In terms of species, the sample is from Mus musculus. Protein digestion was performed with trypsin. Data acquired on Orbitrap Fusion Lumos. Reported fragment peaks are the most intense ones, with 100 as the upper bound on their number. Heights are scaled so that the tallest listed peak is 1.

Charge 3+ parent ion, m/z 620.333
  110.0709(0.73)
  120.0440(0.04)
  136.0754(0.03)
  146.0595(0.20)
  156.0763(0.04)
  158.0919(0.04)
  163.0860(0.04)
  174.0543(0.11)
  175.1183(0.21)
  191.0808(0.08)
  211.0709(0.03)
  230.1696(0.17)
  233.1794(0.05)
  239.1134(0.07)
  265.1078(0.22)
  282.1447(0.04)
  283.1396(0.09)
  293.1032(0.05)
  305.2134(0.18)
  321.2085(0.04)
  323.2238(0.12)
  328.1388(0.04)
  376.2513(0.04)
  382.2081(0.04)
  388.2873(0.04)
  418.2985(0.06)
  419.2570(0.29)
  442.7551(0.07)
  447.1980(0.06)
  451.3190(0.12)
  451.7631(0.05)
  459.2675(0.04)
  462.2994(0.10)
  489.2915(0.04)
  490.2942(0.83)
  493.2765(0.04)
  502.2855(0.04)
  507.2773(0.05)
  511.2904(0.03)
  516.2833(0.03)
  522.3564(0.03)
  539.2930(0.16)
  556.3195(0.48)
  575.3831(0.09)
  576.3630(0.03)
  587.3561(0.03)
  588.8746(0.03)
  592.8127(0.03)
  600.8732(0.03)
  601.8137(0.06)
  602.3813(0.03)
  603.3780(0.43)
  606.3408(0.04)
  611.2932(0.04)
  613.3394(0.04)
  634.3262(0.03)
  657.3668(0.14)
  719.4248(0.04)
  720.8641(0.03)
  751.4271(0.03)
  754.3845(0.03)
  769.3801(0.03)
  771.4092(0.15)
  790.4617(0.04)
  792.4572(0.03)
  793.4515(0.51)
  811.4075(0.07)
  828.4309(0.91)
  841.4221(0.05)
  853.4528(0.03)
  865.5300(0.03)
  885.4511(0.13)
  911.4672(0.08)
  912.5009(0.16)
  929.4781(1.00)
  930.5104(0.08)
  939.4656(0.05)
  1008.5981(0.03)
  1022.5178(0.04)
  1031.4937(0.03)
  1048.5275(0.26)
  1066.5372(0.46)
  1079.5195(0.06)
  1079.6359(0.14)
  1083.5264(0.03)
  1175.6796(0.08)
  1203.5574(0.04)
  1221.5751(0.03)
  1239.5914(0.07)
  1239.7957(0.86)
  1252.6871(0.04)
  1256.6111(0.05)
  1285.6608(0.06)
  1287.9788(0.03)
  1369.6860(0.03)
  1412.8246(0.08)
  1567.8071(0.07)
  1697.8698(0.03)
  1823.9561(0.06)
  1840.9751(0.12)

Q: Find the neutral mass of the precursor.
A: 1857.977 Da, i.e. (m/z − 1.00728) × 3.

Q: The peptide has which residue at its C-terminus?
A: Arginine, symbol R.

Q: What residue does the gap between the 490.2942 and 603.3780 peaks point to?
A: It works out to 113.0838, which fits leucine or isoleucine (L/I) (residue mass 113.0841).

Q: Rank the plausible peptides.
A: (tmtpro)-NALW(kyn)HTGNTPGQVR, 90%

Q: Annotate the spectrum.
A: {"imm H": 110.0709, "y1-NH3": 158.0919, "y1": 175.1183, "int(HT)": 239.1134, "int(PGQ)": 283.1396, "tag ion": 305.2134, "int(W(kyn)H)": 328.1388, "int(PGQV)": 382.2081, "b1": 419.2570, "y4": 459.2675, "a2": 462.2994, "b2": 490.2942, "b6-H2O++": 507.2773, "b6++": 516.2833, "y5-NH3": 539.2930, "y5": 556.3195, "a3": 575.3831, "b8-H2O++": 592.8127, "b8++": 601.8137, "b3": 603.3780, "y6": 657.3668, "y13++": 720.8641, "y7-NH3": 754.3845, "y7": 771.4092, "b4": 793.4515, "y8-NH3": 811.4075, "y8": 828.4309, "y9-H2O": 911.4672, "b5-H2O": 912.5009, "y9": 929.4781, "b5": 930.5104, "y10-H2O": 1048.5275, "y10": 1066.5372, "y11-NH3": 1239.5914, "y11": 1256.6111, "b9-H2O": 1285.6608, "y12": 1369.6860}

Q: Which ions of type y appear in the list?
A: y1, y4, y5, y6, y7, y8, y9, y10, y11, y12 and y13.

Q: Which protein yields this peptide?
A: Thrombospondin-1 (Thbs1, P35441), residues 1078 to 1091.